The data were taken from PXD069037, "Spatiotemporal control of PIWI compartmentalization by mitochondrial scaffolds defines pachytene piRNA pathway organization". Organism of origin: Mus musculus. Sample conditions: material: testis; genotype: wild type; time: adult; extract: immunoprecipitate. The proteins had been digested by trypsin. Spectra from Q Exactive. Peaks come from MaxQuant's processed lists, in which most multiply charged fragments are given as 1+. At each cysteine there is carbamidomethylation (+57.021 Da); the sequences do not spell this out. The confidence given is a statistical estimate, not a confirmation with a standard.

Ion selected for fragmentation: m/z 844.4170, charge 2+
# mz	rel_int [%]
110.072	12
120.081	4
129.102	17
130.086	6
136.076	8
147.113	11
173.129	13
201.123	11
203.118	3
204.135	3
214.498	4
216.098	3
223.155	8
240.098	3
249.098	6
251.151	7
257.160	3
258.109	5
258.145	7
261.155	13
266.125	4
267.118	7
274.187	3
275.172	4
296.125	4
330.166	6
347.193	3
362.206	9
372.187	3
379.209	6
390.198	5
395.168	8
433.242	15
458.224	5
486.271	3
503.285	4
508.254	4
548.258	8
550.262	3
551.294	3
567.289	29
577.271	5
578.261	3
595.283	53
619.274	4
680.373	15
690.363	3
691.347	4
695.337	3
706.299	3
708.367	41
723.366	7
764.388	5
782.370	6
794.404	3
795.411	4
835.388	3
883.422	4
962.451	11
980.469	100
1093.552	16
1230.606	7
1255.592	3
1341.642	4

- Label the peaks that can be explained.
  147.11 -> y1; 275.17 -> y2; 362.21 -> y3; 433.24 -> y4; 695.34 -> y6; 782.37 -> y7; 883.42 -> y8; 980.47 -> y9; 1093.55 -> y10; 1230.61 -> y11; 201.12 -> b2; 330.17 -> b3; 458.22 -> b4; 595.28 -> b5; 708.37 -> b6; 1255.59 -> b11; 129.10 -> y1-H2O; 130.09 -> y1-NH3; 257.16 -> y2-H2O; 258.15 -> y2-NH3; 962.45 -> y9-H2O; 1341.64 -> y12-NH3; 577.27 -> b5-H2O; 578.26 -> b5-NH3; 690.36 -> b6-H2O; 691.35 -> b6-NH3; 173.13 -> a2; 567.29 -> a5; 680.37 -> a6; 216.10 -> internal SQ; 223.16 -> internal HI-CO; 240.10 -> internal EQ-H2O; 251.15 -> internal HI; 258.11 -> internal EQ; 266.13 -> internal QH; 379.21 -> internal QHI; 395.17 -> internal EQH; 508.25 -> internal LEQH; 619.27 -> internal PTSFDA; 110.07 -> imm. H; 120.08 -> imm. F

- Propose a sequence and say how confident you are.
  1. SLEQHIPTSFDASQK (confidence 99%)

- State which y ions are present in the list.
  y1, y2, y3, y4, y6, y7, y8, y9, y10 and y11.

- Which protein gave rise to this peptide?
  Glycerol-3-phosphate acyltransferase 2, mitochondrial (Gpat2, Q14DK4), residues 99 to 113.

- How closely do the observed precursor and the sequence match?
  By calculation the m/z is 844.4179, which means an error of -1.1 ppm.

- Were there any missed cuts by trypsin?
  Missed sites: 0.